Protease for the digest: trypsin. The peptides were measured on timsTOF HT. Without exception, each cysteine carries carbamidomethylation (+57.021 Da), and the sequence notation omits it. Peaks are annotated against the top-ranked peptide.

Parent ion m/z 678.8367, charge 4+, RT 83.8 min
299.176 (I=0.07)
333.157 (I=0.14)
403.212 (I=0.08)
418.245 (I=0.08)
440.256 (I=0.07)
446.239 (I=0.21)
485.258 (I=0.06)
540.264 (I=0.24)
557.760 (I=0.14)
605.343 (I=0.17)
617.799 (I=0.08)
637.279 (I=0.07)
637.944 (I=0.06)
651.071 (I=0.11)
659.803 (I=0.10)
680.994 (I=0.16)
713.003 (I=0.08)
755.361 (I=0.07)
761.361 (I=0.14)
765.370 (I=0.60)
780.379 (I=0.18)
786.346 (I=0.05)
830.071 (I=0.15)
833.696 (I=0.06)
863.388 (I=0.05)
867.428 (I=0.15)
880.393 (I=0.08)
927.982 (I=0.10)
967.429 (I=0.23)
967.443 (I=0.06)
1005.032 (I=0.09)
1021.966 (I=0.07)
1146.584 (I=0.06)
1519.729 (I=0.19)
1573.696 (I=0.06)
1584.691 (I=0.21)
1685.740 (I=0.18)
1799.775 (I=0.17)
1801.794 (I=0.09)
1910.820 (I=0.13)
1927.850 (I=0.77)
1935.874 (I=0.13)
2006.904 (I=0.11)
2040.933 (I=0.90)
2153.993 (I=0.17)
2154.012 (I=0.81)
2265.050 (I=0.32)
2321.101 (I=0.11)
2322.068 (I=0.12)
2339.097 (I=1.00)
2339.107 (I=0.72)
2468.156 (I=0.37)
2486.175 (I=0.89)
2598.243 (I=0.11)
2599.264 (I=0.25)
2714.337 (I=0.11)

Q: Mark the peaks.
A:
mz,ion
403.212,y4+
540.264,y5+ +H
765.370,y7+ +PQ
880.393,y8+ +D
967.429,y9+ +S
557.760,y10++ +F
659.803,y12++ +GF
1584.691,y14+ +HE
1685.740,y15+ +T
1799.775,y16+ +N
1927.850,y17+ +Q
2040.933,y18+ +L
2154.012,y19+ +L
761.361,y20+++ +Q
2339.097,y21+ +G
780.379,y21+++
2486.175,y22+ +F
2599.264,y23+ +L
863.388,y8-NH3+
1910.820,y17-NH3+
2265.050,y20-NH3+
2321.101,y21-H2O+
2322.068,y21-NH3+
2468.156,y22-H2O+
1146.584,b20-H2O++
333.157,internal-FGQ
446.239,internal-LFGQ

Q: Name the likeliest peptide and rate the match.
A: LLFGQLLQNTHEGFFSDPQHGGNR 99%

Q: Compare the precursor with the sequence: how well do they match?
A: Calculated m/z 678.8374 implies an error of -1.0 ppm.

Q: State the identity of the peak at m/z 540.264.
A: The ion at m/z 540.264 is y5+, corresponding to the last 5 residues (HGGNR), charge 1+.

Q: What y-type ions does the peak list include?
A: y4, y5, y7, y8, y9, y10, y12, y14, y15, y16, y17, y18, y19, y20, y21, y22 and y23.

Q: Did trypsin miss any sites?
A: Count: 0.